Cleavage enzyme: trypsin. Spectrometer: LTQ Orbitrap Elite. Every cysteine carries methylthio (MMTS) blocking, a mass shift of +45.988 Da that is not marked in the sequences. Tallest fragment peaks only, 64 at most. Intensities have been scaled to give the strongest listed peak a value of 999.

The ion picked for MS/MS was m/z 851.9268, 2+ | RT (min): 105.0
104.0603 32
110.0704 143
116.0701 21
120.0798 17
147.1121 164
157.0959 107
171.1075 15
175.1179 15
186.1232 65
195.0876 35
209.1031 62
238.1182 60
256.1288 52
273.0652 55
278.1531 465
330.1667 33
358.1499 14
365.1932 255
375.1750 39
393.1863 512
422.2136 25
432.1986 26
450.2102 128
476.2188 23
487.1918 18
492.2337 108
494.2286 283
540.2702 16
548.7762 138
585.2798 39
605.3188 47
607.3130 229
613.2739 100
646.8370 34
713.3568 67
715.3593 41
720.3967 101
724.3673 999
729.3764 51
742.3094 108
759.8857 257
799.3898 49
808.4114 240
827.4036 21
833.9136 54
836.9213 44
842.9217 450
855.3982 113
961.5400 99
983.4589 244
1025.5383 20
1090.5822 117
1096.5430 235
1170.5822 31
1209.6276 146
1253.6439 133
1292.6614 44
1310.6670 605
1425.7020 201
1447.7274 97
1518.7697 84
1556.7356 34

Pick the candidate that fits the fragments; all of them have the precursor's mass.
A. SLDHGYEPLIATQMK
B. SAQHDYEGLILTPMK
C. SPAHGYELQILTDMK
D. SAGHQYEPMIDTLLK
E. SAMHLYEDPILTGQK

SPAHGYELQILTDMK (C). A count of matched b and y ions gives 6 for A, 6 for B, 29 for C, 3 for D and 4 for E.

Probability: 99%
Identified fragments: y12^2 724.3673 | b12 1310.6670 | b4 393.1863 | y2 278.1531 | prec-H2O^2 842.9217 | y4 494.2286 | y13^2 759.8857 | a4 365.1932 | b9 983.4589 | y14^2 808.4114 | b10 1096.5430 | y5 607.3130 | b13 1425.7020 | y1 147.1121 | b11 1209.6276 | immonium H 110.0704 | b10^2 548.7762 | y10 1253.6439 | b5 450.2102 | y9 1090.5822 | b8 855.3982 | b9^2 492.2337 | b7 742.3094 | a2 157.0959 | y6 720.3967 | b6 613.2739 | y8 961.5400 | y12 1447.7274 | y13 1518.7697 | b13^2 713.3568 | internal-AH 209.1031 | b3-H2O 238.1182 | b3 256.1288 | b11^2 605.3188 | b12-H2O 1292.6614 | y12-H2O^2 715.3593 | a6 585.2798 | b4-H2O 375.1750 | internal-HG 195.0876 | b14 1556.7356 | b12-H2O^2 646.8370 | internal-LTD 330.1667 | b5-H2O 432.1986 | a5 422.2136 | y4-H2O 476.2188 | a8 827.4036 | internal-HGYE 487.1918 | internal-HGY 358.1499